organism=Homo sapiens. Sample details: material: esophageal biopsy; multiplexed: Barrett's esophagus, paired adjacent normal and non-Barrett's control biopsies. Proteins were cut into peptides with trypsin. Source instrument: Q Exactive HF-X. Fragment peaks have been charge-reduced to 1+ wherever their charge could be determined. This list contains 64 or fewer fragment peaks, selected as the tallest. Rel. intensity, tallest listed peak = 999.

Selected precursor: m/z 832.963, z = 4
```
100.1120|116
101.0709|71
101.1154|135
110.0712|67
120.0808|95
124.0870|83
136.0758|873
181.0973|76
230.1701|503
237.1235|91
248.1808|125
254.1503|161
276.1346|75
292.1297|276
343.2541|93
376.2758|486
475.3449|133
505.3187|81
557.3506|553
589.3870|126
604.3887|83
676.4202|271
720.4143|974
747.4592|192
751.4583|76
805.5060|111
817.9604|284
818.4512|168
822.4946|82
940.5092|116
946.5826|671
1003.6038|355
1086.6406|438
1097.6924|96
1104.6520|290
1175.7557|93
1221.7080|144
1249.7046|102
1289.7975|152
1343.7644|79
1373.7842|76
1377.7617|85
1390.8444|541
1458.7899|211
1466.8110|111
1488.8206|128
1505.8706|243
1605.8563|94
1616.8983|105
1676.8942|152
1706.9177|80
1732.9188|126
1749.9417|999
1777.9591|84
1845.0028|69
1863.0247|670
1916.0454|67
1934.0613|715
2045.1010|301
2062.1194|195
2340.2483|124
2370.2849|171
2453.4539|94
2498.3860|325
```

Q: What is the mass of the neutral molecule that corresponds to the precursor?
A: 3327.823 Da, i.e. (m/z − 1.00728) × 4.

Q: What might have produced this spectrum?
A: [TMT6plex]-LVDYILGTYQAIDEDTNK[TMT6plex]AASNVK[TMT6plex]
Assignment confidence: almost certain

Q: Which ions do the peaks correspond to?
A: 1749.9417 is y12, 720.4143 is b4, 136.0758 is Y immonium, 1934.0613 is y14, 946.5826 is b6, 1863.0247 is y13, 557.3506 is b3, 1390.8444 is y9, 230.1701 is intact tag, 376.2758 is y1, 1086.6406 is b8-H2O, 1003.6038 is b7, 2045.1010 is y15-NH3, 1104.6520 is b8, 817.9604 is y11 2+, 292.1297 is int(YQ), 676.4202 is y4, 1505.8706 is y10, 2062.1194 is y15, 747.4592 is y5, 1289.7975 is y8, 475.3449 is y2, 589.3870 is y3, 1732.9188 is y12-NH3, 1466.8110 is b11, 1616.8983 is y11-H2O, 1249.7046 is b9-H2O, 1175.7557 is y7, 343.2541 is b1, 1377.7617 is b10-H2O, 101.0709 is Q immonium, 1845.0028 is y13-H2O, 1916.0454 is y14-H2O

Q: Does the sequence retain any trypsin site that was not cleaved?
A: 1 skipped, after K18.

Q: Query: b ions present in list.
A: b1, b3, b4, b6, b7, b8 and b11.